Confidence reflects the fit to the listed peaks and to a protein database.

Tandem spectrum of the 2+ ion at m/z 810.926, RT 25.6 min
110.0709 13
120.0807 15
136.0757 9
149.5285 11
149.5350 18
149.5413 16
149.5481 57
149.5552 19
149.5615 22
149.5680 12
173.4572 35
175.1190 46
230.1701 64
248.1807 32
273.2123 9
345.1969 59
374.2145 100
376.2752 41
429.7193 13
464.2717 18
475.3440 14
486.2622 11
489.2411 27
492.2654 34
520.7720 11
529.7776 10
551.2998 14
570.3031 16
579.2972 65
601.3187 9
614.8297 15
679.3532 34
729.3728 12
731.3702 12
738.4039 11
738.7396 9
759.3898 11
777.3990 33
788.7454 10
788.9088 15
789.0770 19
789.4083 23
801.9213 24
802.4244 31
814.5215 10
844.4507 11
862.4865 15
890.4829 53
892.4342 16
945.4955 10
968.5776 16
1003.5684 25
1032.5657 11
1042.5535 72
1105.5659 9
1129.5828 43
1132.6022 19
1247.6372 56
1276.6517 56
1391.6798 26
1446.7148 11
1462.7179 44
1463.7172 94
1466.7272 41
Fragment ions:
m/z 175.1190: y1
m/z 374.2145: y3
m/z 489.2411: y4
m/z 731.3702: y6
m/z 844.4507: y7
m/z 945.4955: y8
m/z 1042.5535: y9
m/z 1129.5828: y10
m/z 1276.6517: y11
m/z 345.1969: b1
m/z 492.2654: b2
m/z 579.2972: b3
m/z 777.3990: b5
m/z 890.4829: b6
m/z 1003.5684: b7
m/z 1132.6022: b8
m/z 1247.6372: b9
m/z 759.3898: b5-H2O
m/z 464.2717: a2
m/z 551.2998: a3
m/z 862.4865: a6
m/z 801.9213: precursor-H2O^2+
m/z 120.0807: Imm-F
m/z 230.1701: intact tag
m/z 802.4244: precursor-H2O^2+ isotope
ID: (tmt)-DFSPTIIEDQAR
Match probability: 99%
PTMs: a TMT 6/10/11-plex tag on the N-terminus
Molecular formula: C68[13C]4H114N17[15N]O24
Share of listed intensity explained: 53%
Cleavages seen: 10 of 11
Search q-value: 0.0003
Measured neutral mass: 1619.837 Da
Order not fixed by the main ion series: Q10-A11

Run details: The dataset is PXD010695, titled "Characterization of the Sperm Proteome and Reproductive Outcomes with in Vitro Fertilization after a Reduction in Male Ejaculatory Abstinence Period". Taxonomy: Homo sapiens. Recorded for this sample: material: sperm from semen; clinical group: normal. Digestion enzyme: trypsin. Instrument used: Orbitrap Fusion. Fragmentation used: HCD.